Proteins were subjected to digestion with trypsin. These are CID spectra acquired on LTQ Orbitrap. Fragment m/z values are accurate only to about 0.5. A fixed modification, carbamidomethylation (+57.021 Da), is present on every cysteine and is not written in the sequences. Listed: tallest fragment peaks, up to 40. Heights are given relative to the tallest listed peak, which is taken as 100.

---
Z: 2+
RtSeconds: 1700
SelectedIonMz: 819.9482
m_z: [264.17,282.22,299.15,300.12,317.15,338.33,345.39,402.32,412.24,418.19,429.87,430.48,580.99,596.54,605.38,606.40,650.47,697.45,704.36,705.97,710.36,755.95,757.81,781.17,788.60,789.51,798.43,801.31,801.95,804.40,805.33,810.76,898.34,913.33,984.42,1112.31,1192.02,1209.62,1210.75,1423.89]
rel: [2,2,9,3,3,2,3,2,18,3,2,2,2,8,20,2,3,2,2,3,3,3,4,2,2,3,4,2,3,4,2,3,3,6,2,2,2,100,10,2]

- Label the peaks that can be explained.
  299.15 b3-H2O or y3-H2O; 402.32 a4; 412.24 b4-H2O; 605.38 y13^2; 697.45 y7; 798.43 y8; 913.33 y9; 984.42 y10; 1209.62 y13; 1210.75 y13 M+1; 1423.89 y15

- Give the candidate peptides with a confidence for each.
  1. SQTIPGAADTPIVAAAR, very high

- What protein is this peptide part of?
  VWFA domain-containing protein (Tb07.26A24.970, Q57X62), residues 631 to 647.

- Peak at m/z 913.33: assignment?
  The peak at m/z 913.33 is assigned to y9, which represents the last 9 residues (DTPIVAAAR), charge 1+.

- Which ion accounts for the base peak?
  The identity of the m/z 1209.62 peak is y13: the last 13 residues (PGAADTPIVAAAR), charge 1+.

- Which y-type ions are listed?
  y7, y8, y9, y10, y13 and y15.